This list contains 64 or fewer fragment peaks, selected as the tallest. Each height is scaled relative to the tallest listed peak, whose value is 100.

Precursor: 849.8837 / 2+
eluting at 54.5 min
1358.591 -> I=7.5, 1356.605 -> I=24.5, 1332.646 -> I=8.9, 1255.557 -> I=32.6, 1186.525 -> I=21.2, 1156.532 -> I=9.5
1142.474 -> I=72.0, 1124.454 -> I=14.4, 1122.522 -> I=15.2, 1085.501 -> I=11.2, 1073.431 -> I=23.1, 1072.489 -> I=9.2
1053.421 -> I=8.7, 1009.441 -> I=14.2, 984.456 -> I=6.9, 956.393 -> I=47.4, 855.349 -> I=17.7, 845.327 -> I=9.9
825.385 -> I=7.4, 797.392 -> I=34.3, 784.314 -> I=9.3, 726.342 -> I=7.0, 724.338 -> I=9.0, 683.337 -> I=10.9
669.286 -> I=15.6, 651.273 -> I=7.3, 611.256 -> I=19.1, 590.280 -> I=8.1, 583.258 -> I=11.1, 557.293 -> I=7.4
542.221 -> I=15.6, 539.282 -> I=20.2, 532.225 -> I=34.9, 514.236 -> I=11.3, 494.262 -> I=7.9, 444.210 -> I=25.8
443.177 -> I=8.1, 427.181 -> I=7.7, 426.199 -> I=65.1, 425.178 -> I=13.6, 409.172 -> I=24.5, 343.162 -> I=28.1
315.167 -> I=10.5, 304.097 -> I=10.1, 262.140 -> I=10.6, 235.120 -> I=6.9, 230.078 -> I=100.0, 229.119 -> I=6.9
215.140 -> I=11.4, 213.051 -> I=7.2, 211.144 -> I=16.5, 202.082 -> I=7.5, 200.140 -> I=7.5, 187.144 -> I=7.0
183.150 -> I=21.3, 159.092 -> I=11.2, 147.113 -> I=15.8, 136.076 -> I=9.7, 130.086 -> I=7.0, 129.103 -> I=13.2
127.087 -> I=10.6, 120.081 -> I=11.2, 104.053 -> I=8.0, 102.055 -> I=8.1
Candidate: DNLTLWTADHPSEEA (firm)
Modifications: none | Monoisotopic mass: 1697.7533 Da | Share of listed intensity explained: 58% | Protein match: 14-3-3-like protein (LOC116304787, A0A6P8IWK4) | Position in protein: 229-243 | Specificity: one end was not made by the enzyme
Fragment ions:
1358.591 -> I=7.5 "?", 1356.605 -> I=24.5 "y12", 1332.646 -> I=8.9 "?", 1255.557 -> I=32.6 "y11", 1186.525 -> I=21.2 "?", 1156.532 -> I=9.5 "?"
1142.474 -> I=72.0 "y10", 1124.454 -> I=14.4 "y10-H2O", 1122.522 -> I=15.2 "?", 1085.501 -> I=11.2 "?", 1073.431 -> I=23.1 "?", 1072.489 -> I=9.2 "?"
1053.421 -> I=8.7 "?", 1009.441 -> I=14.2 "?", 984.456 -> I=6.9 "?", 956.393 -> I=47.4 "y9", 855.349 -> I=17.7 "y8", 845.327 -> I=9.9 "?"
825.385 -> I=7.4 "?", 797.392 -> I=34.3 "?", 784.314 -> I=9.3 "y7", 726.342 -> I=7.0 "b6-NH3", 724.338 -> I=9.0 "?", 683.337 -> I=10.9 "?"
669.286 -> I=15.6 "y6", 651.273 -> I=7.3 "y6-H2O", 611.256 -> I=19.1 "?", 590.280 -> I=8.1 "?", 583.258 -> I=11.1 "?", 557.293 -> I=7.4 "b5"
542.221 -> I=15.6 "?", 539.282 -> I=20.2 "b5-H2O", 532.225 -> I=34.9 "y5", 514.236 -> I=11.3 "?", 494.262 -> I=7.9 "?", 444.210 -> I=25.8 "b4"
443.177 -> I=8.1 "int PSEE", 427.181 -> I=7.7 "b4-NH3", 426.199 -> I=65.1 "b4-H2O", 425.178 -> I=13.6 "int TADH", 409.172 -> I=24.5 "?", 343.162 -> I=28.1 "b3"
315.167 -> I=10.5 "a3", 304.097 -> I=10.1 "?", 262.140 -> I=10.6 "?", 235.120 -> I=6.9 "int HP", 230.078 -> I=100.0 "b2", 229.119 -> I=6.9 "?"
215.140 -> I=11.4 "int LT", 213.051 -> I=7.2 "b2-NH3", 211.144 -> I=16.5 "?", 202.082 -> I=7.5 "a2", 200.140 -> I=7.5 "?", 187.144 -> I=7.0 "int LT-CO"
183.150 -> I=21.3 "?", 159.092 -> I=11.2 "immonium W", 147.113 -> I=15.8 "?", 136.076 -> I=9.7 "?", 130.086 -> I=7.0 "?", 129.103 -> I=13.2 "?"
127.087 -> I=10.6 "?", 120.081 -> I=11.2 "?", 104.053 -> I=8.0 "?", 102.055 -> I=8.1 "immonium E"

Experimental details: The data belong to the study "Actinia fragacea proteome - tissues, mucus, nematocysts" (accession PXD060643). The sample comes from Actinia fragacea. The proteins had been digested by trypsin. Recorded with HCD fragmentation (instrument: Q Exactive HF).